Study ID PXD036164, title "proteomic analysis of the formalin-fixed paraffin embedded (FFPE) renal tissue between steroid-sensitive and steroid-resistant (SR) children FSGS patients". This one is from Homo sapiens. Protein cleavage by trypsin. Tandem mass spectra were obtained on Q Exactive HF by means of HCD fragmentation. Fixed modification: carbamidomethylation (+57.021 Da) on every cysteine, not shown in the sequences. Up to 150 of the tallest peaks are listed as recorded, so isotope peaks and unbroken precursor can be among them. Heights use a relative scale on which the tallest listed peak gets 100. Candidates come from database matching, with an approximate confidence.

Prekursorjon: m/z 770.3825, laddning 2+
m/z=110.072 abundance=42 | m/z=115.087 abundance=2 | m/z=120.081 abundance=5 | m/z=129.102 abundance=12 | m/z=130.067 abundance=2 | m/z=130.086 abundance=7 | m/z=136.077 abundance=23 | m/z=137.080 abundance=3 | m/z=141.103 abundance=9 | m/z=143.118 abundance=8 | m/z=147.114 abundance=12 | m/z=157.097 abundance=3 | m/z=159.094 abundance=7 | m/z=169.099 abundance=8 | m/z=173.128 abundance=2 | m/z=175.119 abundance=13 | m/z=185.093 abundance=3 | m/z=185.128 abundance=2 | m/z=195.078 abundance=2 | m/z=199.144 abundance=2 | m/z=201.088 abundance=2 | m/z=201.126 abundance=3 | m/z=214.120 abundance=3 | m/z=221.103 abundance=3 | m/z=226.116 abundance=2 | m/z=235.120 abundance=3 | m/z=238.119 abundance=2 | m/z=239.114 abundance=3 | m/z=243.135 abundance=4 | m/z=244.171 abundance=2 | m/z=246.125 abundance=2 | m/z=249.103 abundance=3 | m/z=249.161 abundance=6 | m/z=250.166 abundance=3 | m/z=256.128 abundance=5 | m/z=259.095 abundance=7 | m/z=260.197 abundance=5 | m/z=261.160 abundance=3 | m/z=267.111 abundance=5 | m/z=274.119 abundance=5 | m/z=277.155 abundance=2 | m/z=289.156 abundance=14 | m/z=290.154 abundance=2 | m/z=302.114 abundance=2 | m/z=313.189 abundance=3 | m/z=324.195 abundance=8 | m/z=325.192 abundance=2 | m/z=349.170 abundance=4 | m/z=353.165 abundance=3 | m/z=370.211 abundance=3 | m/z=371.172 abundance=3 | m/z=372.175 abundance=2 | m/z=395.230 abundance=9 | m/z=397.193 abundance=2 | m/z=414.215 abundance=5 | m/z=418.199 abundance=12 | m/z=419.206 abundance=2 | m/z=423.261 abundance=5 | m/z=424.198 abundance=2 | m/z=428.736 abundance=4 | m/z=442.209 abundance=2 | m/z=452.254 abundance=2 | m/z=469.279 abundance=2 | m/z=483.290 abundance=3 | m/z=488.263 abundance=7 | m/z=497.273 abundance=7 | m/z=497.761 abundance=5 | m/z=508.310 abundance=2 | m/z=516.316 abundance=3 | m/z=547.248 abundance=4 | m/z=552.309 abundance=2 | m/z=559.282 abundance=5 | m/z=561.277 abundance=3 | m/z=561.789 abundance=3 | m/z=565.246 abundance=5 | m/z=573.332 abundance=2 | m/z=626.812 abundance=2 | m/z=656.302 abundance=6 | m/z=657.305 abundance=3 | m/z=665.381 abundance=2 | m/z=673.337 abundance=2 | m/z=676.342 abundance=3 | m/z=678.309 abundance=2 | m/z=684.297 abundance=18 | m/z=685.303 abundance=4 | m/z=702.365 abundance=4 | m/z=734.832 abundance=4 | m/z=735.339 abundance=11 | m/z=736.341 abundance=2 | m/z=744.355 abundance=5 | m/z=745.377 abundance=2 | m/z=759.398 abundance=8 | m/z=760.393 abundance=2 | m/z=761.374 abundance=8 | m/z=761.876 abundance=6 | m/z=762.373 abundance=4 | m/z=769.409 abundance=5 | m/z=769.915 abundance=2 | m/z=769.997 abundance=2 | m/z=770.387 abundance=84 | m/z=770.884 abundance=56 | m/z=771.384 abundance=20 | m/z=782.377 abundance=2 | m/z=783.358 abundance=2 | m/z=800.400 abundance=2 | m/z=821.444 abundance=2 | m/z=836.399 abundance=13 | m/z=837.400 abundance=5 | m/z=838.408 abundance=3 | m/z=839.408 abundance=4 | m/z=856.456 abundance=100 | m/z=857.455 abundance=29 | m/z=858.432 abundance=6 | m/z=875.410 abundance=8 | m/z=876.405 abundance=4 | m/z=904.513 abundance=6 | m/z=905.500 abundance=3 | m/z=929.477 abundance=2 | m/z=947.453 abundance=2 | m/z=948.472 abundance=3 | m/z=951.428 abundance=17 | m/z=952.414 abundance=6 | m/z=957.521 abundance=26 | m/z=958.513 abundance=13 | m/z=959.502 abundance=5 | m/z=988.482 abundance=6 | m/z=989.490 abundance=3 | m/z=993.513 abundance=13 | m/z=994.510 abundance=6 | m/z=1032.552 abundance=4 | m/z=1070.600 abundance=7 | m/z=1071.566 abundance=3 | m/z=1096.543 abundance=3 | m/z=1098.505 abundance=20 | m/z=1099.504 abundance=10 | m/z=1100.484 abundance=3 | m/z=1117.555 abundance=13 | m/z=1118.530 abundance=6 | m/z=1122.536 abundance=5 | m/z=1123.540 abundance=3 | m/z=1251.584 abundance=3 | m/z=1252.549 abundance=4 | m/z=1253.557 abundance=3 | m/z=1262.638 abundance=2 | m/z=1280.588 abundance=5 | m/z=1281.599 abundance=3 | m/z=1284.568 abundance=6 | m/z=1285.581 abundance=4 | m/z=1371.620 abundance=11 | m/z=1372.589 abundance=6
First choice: (+27.99)-FLEEHPGGEEVLR
Reliability: 80%
Fragment annotation: 110.072: imm H, 120.081: imm F, 175.119: y1, 261.160: a2, 289.156: b2, 372.175: int LEE, 418.199: b3, 419.206: b3 isotope, 428.736: y8^2, 488.263: y9-18^2, 516.316: y4, 547.248: b4, 561.789: y10^2, 656.302: a5, 657.305: a5 isotope, 684.297: b5, 685.303: b5 isotope, 702.365: y6, 759.398: y7, 761.374: parent-18^2, 761.876: parent-18^2 isotope, 762.373: parent-18^2 2nd isotope, 856.456: y8, 857.455: y8 isotope, 993.513: y9, 994.510: y9 isotope, 1122.536: y10, 1123.540: y10 isotope, 1251.584: y11, 1252.549: b11, 1253.557: b11 isotope